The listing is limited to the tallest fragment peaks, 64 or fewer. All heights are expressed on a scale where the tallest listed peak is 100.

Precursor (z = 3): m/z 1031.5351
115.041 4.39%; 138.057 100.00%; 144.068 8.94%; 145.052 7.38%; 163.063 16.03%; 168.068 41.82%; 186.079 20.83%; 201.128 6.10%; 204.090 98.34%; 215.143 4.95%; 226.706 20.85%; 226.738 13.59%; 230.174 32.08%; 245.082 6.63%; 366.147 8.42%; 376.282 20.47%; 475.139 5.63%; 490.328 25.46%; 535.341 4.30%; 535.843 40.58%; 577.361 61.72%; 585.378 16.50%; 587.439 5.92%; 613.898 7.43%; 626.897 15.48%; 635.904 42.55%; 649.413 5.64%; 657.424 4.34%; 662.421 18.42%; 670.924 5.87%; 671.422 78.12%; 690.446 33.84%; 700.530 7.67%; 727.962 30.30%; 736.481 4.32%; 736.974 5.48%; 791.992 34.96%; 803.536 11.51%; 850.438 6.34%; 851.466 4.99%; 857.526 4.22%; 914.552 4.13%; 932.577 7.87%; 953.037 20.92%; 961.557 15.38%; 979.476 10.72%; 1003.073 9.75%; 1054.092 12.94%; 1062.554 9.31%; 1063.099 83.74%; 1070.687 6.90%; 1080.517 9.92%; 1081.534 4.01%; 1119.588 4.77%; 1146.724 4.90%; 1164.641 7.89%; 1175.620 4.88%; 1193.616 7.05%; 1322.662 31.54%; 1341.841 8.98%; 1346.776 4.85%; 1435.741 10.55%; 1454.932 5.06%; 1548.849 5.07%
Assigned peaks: {"b9++": 671.422, "b8++": 635.904, "b6++": 535.843, "b11++": 791.992, "cleaved tag": 230.174, "b10++": 727.962, "b9-H2O++": 662.421, "b7++": 585.378, "b8-H2O++": 626.897, "b9+": 1341.841, "b2+": 700.530, "b6+": 1070.687, "b1+": 587.439, "int DEDD": 475.139, "b10+": 1454.932, "y2-H2O+": 215.143, "b12++": 857.526, "b13++": 914.552}
Possible identities:
1) [TMT6plex]-K[TMT6plex]LPTGDVTAIQMNTNDDLDEDDLT (good, 90%)
PTMs: a TMT 6/10/11-plex tag on the N-terminus and a TMT 6/10/11-plex tag on K1
Elemental formula: C124[13C]8H216N30[15N]2O50S
Monoisotopic mass: 3091.5273 Da
Precursor error: +18.2 ppm
Matched intensity: 31%
Cleavages seen: 10 of 23
Neutral mass: 3091.583 Da

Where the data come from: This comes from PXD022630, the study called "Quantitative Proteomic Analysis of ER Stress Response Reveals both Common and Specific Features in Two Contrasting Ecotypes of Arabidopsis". The sample comes from Arabidopsis thaliana. Conditions of this sample: material: whole seedlings. Enzymatic digestion was performed using trypsin. Data were collected with HCD fragmentation on Q Exactive.